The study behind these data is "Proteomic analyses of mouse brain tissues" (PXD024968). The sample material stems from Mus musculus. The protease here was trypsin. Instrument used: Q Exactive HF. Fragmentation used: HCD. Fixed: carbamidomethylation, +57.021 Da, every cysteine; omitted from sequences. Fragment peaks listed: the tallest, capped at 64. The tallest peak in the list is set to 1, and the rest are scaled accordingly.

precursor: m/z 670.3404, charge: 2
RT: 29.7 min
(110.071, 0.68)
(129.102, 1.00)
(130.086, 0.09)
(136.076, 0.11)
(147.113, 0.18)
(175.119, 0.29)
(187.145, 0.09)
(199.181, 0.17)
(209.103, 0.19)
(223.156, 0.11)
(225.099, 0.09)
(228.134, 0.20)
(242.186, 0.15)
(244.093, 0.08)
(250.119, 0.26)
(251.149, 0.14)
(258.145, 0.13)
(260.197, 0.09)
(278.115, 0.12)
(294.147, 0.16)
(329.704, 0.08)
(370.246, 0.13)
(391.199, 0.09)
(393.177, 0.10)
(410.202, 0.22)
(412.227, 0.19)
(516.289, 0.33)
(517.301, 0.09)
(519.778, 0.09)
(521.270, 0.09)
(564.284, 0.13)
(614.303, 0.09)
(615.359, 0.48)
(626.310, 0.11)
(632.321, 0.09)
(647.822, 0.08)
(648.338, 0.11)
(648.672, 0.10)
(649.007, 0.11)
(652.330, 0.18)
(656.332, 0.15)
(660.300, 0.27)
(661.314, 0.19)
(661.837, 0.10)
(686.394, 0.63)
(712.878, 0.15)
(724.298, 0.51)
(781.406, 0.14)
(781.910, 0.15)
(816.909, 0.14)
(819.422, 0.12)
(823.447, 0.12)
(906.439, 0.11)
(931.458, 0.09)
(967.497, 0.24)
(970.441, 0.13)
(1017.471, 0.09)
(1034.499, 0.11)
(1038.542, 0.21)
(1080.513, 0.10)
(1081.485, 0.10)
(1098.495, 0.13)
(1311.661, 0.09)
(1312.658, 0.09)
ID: IKQFVPMSDM[+15.9949]K 85%; or IKQFVPM[+15.9949]SDMK 5%
The fragments leave the site open.
Chemical formula: C59H98N14O17S2 | Intensity explained: 27% | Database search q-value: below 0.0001 | Observed mass: 1338.666 Da | Stretches of unproven order: I1-K2, F4-V5, P6-D9
Peak identities, assuming the first: 129.10 = y1-18; 724.30 = y6; 660.30 = y6-64; 147.11 = y1; 294.15 = y2; 242.19 = b2; 1098.50 = y9; 370.25 = b3; 970.44 = y8; 1034.50 = y9-64; 906.44 = y8-64; 661.84 = p-17(2+); 130.09 = y1-17
Probably mixed in: INM[+15.9949]AHLCIAGSHAVNGVAR (3+, m/z 669.67): 175.12 = y1; 228.13 = b2; 516.29 = y5; 615.36 = y6; 686.39 = y7; 823.45 = y8; 1038.54 = y11; 1311.66 = y13